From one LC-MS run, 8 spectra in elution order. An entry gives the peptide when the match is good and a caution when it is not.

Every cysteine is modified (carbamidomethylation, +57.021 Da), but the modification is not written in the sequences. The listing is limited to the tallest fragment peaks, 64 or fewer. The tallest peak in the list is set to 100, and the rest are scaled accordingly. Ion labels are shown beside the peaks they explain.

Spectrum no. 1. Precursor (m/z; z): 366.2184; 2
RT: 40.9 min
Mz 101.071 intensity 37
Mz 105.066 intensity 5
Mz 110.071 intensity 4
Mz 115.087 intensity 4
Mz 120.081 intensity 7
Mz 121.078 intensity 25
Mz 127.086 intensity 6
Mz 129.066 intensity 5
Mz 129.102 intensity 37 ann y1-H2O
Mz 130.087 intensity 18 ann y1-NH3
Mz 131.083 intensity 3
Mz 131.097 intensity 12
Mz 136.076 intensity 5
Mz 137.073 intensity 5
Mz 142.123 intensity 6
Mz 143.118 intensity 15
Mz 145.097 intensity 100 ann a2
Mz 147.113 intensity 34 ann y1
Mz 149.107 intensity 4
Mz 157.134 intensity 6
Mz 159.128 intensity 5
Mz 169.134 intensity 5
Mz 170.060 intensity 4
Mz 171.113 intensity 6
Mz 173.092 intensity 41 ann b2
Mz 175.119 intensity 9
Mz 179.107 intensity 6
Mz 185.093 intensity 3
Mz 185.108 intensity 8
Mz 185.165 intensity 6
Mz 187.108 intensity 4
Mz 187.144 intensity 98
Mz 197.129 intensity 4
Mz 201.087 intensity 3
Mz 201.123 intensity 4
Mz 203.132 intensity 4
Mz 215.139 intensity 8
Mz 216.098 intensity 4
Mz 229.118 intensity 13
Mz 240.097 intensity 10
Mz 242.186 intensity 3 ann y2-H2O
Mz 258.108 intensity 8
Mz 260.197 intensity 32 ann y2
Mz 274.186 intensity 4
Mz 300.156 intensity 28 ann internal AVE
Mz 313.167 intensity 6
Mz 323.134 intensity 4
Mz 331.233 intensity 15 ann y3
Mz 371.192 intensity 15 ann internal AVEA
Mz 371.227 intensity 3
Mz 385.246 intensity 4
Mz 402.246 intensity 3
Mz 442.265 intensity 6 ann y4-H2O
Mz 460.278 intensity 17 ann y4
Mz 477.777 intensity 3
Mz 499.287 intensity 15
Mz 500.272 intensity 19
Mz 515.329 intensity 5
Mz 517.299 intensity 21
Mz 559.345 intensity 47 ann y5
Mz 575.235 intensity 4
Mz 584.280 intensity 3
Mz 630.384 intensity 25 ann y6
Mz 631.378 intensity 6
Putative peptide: TAVEAIK
Probability correct: 0.98
Measured neutral mass: 730.422 Da

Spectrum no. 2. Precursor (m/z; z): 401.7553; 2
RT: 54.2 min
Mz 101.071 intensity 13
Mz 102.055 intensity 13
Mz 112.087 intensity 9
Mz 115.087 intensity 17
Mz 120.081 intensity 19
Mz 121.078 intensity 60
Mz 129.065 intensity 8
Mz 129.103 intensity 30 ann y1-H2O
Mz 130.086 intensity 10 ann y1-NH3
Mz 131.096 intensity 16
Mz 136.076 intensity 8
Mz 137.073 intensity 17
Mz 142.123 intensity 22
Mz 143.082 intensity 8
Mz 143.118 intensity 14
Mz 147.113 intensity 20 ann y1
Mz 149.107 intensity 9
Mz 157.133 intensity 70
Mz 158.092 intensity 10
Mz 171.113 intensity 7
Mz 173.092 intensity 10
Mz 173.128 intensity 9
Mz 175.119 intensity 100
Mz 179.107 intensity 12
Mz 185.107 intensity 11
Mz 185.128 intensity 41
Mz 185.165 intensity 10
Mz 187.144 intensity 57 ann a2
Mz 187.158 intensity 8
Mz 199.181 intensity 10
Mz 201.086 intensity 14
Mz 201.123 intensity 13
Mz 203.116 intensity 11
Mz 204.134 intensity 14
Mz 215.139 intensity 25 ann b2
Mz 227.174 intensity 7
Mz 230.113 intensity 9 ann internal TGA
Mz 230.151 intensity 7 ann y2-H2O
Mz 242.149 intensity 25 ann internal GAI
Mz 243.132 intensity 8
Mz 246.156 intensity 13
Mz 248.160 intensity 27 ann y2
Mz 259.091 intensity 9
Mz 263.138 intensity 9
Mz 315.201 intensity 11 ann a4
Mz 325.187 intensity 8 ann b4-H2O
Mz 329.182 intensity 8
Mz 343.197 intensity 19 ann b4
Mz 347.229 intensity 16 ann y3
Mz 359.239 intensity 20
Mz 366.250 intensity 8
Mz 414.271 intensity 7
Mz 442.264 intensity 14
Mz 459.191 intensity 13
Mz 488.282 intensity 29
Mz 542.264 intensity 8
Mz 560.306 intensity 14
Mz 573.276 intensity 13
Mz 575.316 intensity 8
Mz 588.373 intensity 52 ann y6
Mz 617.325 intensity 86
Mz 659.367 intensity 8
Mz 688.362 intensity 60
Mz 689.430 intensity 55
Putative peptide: ITGAIVTK
Probability correct: 0.90
Measured neutral mass: 801.496 Da
Likely also present: LAEEIAR [z=2] - y1 175.119, b2 185.128, y2 246.156, y3 359.239, y4 488.282, y5 617.325, y6 688.362

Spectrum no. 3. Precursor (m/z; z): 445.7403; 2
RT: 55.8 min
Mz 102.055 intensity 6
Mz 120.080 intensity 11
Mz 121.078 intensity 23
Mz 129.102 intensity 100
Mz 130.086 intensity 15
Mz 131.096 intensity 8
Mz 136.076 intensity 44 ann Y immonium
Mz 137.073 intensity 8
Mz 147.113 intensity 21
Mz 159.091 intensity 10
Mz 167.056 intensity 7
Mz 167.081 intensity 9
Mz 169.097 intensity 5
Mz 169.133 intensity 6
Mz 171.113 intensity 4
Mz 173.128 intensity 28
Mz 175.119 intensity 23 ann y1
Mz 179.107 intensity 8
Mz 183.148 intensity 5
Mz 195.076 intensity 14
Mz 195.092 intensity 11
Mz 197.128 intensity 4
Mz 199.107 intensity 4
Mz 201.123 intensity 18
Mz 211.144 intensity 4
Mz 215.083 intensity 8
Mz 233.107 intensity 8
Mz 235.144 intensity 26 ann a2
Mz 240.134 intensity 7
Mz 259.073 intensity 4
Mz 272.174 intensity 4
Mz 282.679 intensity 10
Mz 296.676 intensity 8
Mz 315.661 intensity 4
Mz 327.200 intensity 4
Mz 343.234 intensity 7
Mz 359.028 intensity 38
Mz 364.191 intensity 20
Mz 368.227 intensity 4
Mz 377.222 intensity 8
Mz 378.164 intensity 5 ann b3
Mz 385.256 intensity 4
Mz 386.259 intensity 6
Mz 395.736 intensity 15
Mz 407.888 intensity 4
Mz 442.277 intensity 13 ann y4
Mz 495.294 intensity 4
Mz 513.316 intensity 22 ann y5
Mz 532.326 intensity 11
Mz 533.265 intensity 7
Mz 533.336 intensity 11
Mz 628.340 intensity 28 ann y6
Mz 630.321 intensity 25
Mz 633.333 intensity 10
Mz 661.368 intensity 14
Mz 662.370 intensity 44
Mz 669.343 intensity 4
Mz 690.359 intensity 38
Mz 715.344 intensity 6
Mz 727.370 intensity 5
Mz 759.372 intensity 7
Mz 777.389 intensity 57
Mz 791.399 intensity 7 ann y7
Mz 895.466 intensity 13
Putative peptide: VYDAPVAR
Probability correct: 0.85
Measured neutral mass: 889.466 Da

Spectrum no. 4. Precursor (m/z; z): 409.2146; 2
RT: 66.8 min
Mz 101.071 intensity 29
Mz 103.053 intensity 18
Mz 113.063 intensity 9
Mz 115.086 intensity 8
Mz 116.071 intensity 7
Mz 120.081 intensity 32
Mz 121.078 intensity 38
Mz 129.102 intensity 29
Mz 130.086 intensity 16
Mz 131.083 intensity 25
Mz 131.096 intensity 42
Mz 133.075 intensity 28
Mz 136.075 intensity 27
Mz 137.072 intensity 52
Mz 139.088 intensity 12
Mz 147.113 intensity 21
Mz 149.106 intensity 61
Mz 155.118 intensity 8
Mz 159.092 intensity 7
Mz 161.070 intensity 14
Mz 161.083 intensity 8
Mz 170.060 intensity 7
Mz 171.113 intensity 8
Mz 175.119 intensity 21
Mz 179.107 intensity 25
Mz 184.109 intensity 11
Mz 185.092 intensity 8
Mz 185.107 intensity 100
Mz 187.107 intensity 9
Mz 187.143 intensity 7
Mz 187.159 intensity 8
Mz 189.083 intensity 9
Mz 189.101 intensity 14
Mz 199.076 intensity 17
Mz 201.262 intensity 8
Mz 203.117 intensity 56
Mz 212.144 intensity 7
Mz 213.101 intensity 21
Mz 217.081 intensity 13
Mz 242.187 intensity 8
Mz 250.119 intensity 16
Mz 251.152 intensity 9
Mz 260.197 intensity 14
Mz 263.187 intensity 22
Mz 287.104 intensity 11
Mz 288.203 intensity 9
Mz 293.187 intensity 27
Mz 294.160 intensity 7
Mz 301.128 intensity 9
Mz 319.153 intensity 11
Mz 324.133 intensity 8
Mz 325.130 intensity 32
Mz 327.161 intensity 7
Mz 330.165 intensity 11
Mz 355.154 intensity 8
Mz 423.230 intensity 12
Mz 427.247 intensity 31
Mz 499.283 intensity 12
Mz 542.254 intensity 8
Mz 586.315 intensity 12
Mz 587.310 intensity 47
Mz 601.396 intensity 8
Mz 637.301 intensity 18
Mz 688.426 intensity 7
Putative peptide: none found
Measured neutral mass: 816.415 Da

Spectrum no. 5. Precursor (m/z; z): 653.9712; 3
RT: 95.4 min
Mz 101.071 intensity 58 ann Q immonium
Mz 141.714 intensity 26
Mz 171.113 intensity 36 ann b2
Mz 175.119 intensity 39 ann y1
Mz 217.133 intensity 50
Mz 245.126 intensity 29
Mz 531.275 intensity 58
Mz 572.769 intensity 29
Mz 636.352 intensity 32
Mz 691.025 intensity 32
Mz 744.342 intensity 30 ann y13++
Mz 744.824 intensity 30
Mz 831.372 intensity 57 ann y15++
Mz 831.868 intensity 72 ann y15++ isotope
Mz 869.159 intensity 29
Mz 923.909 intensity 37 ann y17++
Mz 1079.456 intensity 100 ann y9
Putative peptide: LGQSSALSHPIDDDAYDR
Probability correct: 0.90
Measured neutral mass: 1958.892 Da

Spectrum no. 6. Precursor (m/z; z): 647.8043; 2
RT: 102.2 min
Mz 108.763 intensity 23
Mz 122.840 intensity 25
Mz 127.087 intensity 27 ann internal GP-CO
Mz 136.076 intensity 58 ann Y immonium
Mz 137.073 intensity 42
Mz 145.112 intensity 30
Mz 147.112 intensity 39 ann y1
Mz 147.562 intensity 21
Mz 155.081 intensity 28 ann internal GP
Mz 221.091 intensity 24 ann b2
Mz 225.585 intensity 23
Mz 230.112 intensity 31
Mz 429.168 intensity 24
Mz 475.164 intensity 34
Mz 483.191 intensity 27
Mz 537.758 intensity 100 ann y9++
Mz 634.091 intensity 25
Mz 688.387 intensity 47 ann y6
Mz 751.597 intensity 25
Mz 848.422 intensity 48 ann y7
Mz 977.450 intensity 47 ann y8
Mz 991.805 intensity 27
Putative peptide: YGPECAEEVIK
Probability correct: 0.95
Measured neutral mass: 1293.594 Da

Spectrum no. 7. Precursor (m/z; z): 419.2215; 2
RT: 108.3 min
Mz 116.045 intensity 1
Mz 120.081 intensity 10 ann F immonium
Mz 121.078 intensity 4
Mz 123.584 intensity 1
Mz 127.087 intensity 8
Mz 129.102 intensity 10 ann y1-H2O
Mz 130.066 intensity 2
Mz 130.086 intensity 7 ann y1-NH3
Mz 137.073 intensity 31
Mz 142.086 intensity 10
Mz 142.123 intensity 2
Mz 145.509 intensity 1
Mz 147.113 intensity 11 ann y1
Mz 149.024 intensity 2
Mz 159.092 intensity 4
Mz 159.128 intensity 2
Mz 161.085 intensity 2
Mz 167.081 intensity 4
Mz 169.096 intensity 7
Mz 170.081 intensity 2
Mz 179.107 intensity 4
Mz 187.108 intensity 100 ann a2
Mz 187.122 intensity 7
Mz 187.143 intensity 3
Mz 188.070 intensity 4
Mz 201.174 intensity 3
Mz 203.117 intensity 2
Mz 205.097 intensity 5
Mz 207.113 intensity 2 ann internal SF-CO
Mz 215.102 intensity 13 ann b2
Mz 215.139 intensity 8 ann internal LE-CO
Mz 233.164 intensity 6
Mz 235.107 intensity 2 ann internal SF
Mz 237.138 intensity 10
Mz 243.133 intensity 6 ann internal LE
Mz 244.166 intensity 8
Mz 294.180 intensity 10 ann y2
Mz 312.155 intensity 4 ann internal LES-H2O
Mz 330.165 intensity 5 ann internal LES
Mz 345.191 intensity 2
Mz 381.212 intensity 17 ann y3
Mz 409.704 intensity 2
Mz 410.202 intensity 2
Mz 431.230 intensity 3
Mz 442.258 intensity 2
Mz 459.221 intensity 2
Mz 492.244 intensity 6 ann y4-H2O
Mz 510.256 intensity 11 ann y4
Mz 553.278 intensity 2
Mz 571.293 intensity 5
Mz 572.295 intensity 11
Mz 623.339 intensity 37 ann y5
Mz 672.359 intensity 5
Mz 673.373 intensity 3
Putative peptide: DVLESFK
Probability correct: 0.90
Measured neutral mass: 836.428 Da

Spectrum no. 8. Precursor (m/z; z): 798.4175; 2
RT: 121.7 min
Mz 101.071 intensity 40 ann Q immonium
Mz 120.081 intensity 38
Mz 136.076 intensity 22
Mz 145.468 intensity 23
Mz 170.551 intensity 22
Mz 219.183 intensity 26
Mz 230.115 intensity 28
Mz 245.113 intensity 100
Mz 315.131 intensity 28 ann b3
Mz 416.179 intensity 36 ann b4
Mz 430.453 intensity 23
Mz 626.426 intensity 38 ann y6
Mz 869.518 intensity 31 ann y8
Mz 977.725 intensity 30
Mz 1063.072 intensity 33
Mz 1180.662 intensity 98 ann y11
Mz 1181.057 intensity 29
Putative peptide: ADQTPDVQDPVVLAK
Probability correct: 0.90
Measured neutral mass: 1594.820 Da

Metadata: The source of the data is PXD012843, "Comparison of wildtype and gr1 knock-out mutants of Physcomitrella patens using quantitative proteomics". Species of origin: Physcomitrium patens. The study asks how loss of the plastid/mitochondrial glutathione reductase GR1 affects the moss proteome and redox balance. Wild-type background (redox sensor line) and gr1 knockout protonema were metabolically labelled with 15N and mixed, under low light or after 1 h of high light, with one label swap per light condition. The sample: material: protonema; treatment: low light; mixed genotypes: wild type background (plastid roGFP2 sensor line) and gr1 knockout. The peptides result from digestion with trypsin. MS/MS on Q Exactive, fragmentation by HCD.